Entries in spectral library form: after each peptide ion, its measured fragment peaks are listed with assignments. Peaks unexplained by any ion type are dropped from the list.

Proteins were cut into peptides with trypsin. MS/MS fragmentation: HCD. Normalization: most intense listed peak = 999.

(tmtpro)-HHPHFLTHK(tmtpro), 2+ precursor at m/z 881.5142
110.072 120 imm. H
235.119 263 HP internal
305.215 274 whole tag
414.279 380 a(1)
442.274 999 b(1)
451.320 455 y(1)
551.338 526 a(2)
579.333 941 b(2)
588.379 424 y(2)
689.427 310 y(3)
802.511 159 y(4)
813.443 126 b(4)
932.514 104 a(5)
949.580 184 y(5)
950.583 207 y(5) iso1
960.512 107 b(5)
1086.638 139 y(6)
1087.642 186 y(6) iso1
1183.692 448 y(7)
Certainty: very high